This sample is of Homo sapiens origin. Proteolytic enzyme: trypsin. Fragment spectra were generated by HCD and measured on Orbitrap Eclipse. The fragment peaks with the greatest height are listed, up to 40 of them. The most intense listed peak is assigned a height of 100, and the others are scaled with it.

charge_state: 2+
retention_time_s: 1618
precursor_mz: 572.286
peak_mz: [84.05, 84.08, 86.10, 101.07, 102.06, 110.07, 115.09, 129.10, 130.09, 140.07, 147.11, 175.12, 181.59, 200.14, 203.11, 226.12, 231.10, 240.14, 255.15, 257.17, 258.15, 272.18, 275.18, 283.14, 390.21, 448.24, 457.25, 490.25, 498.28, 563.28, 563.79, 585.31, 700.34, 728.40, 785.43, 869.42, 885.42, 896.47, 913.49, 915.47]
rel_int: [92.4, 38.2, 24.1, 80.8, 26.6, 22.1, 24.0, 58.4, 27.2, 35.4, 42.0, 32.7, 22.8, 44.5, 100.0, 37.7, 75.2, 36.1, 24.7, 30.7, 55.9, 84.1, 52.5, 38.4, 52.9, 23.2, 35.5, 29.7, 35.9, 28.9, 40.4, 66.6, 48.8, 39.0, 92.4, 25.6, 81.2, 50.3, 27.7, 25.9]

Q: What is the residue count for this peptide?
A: It contains 10 residues.

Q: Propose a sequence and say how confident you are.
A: {"TEQGPQIDQK": "99%"}

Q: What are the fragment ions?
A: 203.11 is a2, 84.05 is Imm-E-H2O, 785.43 is y7, 101.07 is Imm-Q, 231.10 is b2, 129.10 is y1-H2O, 258.15 is y2-NH3, 390.21 is y3, 275.18 is y2, 896.47 is y8-NH3, 147.11 is y1, 563.79 is p-NH3(2+), 728.40 is y6, 283.14 is QGP internal, 84.08 is Imm-K-NH3, 457.25 is y8(2+), 257.17 is y2-H2O, 913.49 is y8, 130.09 is y1-NH3, 102.06 is Imm-E, 86.10 is Imm-L/I, 448.24 is y8-H2O(2+)
Looks chimeric with: ASVGQDSPEPR [z=2] - 175.12 is y1, 272.18 is y2, 498.28 is y4, 585.31 is y5, 700.34 is y6, 885.42 is y8